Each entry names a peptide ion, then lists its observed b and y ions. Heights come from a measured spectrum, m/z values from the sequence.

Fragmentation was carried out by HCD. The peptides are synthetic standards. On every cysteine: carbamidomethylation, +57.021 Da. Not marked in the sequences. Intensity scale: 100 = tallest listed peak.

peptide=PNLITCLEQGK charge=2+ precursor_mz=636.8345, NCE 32
147.113(3) "y1"
204.134(10) "y2"
212.103(95) "b2"
325.187(77) "b3"
332.193(16) "y3"
438.271(10) "b4"
461.235(13) "y4"
539.319(2) "b5"
574.320(11) "y5"
699.349(3) "b6"
734.350(21) "y6"
835.398(100) "y7"
941.476(2) "b8"
948.482(52) "y8"
1061.566(36) "y9"
1175.609(21) "y10"

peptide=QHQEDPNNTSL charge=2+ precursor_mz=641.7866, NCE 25
132.102(11) "y1"
219.134(65) "y2"
266.125(8) "b2"
320.182(23) "y3"
425.178(7) "b7++"
434.225(6) "y4"
482.199(47) "b8++"
523.226(14) "b4"
532.723(100) "b9++"
576.239(31) "b10++"
638.253(60) "b5"
645.320(41) "y6"
760.347(8) "y7"
849.349(28) "b7"
963.391(28) "b8"
1064.439(33) "b9"

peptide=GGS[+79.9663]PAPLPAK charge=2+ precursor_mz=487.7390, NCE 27
147.113(12) "y1"
218.150(5) "y2"
263.173(6) "y5++"
282.049(25) "b3"
315.203(62) "y3"
347.218(36) "y7++"
428.287(3) "y4"
450.138(4) "b5"
525.340(100) "y5"
596.377(24) "y6"
660.275(3) "b7"
693.429(50) "y7"
860.428(1) "y8"

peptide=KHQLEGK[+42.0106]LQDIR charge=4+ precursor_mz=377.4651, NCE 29
175.119(21) "y1"
266.161(7) "b2"
288.203(100) "y2"
318.677(5) "b5++"
347.188(6) "b6++"
394.220(7) "b3"
403.230(34) "y3"
432.240(24) "b7++"
488.782(1) "b8++"
507.304(5) "b4"
531.289(19) "y4"
636.346(10) "b5"
644.373(5) "y5"
693.368(14) "b6"
863.473(7) "b7"

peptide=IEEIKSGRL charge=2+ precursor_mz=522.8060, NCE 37
243.134(72) "b2"
280.679(8) "y5++"
337.221(12) "y6++"
345.224(9) "y3"
372.177(35) "b3"
401.743(11) "y7++"
432.257(67) "y4"
457.259(26) "b8++"
466.264(42) "y8++"
560.352(100) "y5"
673.436(52) "y6"
802.478(72) "y7"
913.510(5) "b8"
931.521(47) "y8"

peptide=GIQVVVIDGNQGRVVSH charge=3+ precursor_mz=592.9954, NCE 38
156.077(100) "y1"
171.113(40) "b2"
243.109(51) "y2"
299.171(90) "b3"
342.177(7) "y3"
391.717(2) "y7++"
398.240(21) "b4"
441.246(3) "y4"
448.738(3) "y8++"
477.249(19) "y9++"
497.308(4) "b5"
534.763(21) "y10++"
591.305(19) "y11++"
597.347(2) "y5"
640.839(9) "y12++"
654.368(15) "y6"
690.373(3) "y13++"
782.427(8) "y7"
896.470(7) "y8"
953.491(32) "y9"
1068.518(44) "y10"
1181.602(20) "y11"
1280.671(7) "y12"
1379.739(2) "y13"

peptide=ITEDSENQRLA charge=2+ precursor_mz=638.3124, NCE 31
203.139(3) "y2"
215.139(20) "b2"
359.240(3) "y3"
487.299(8) "y4"
601.342(17) "y5"
730.384(14) "y6"
817.416(43) "y7"
932.443(62) "y8"
1061.486(100) "y9"
1073.486(5) "b9"
1162.533(64) "y10"

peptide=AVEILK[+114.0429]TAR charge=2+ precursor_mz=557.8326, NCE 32
171.113(48) "b2"
175.119(12) "y1"
246.156(7) "y2"
295.174(2) "y4++"
300.155(44) "b3"
347.204(27) "y3"
351.716(11) "y5++"
408.259(6) "y6++"
413.239(14) "b4"
435.258(7) "b7++"
472.780(5) "y7++"
522.314(3) "y8++"
526.324(2) "b5"
589.342(60) "y4"
702.426(88) "y5"
768.461(1) "b6"
815.510(59) "y6"
944.552(100) "y7"
1043.621(1) "y8"

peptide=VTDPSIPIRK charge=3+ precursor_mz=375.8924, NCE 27
201.123(6) "b2"
257.179(21) "y4++"
303.214(2) "y2"
316.150(5) "b3"
405.763(76) "y7++"
413.203(1) "b4"
416.298(6) "y3"
463.277(8) "y8++"
500.235(9) "b5"
513.351(100) "y4"
513.801(10) "y9++"
626.435(9) "y5"
713.467(13) "y6"
810.520(13) "y7"

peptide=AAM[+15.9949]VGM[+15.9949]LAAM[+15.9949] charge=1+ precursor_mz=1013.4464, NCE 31
166.053(16) "y1"
237.090(35) "y2"
290.117(92) "b3"
308.127(36) "y3"
389.185(62) "b4"
421.212(35) "y4"
446.207(50) "b5"
568.247(19) "y5"
593.242(96) "b6"
625.268(24) "y6"
706.326(100) "b7"
777.363(64) "b8"
848.400(24) "b9"